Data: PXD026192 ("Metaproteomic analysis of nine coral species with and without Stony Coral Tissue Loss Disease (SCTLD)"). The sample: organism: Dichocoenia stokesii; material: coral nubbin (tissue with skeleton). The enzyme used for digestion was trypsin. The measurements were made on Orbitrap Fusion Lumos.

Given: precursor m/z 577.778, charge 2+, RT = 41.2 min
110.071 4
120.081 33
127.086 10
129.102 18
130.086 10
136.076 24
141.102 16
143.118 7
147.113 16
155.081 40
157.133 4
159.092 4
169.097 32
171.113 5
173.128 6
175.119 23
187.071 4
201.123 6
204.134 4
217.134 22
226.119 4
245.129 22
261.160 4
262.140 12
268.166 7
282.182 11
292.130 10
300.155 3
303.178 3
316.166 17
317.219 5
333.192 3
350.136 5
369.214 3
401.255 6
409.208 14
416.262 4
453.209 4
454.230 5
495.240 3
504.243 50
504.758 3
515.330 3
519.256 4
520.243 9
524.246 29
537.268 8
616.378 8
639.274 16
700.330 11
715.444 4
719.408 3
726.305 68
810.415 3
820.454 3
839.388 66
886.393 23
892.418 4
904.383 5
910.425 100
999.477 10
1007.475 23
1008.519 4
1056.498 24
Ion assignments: y1 +R at 175.119; y3 +YD at 453.209; y4 +A at 524.246; y5 +D at 639.274; y6 +S at 726.305; y7 +L at 839.388; y8 +A at 910.425; y9 +P at 1007.475; y9 2+ at 504.243; b2 +FP at 245.129; b3 +A at 316.166; y8-H2O at 892.418; y9-H2O 2+ at 495.240; a2 at 217.134; int(PA-CO) at 141.102; int(PA) at 169.097; int(LS-CO) at 173.128; int(DA) at 187.071; int(LS) at 201.123; int(PAL) at 282.182; int(DAY) at 350.136; int(PALS) at 369.214; F immonium at 120.081; Y immonium at 136.076
Assignment: FPALSDAYDR
Est. probability: 99%
Could also be: nothing close
Theoretical neutral mass: 1153.5404 Da
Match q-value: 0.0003
Measured neutral mass: 1153.541 Da
Residues the ladder does not order: Y8-D9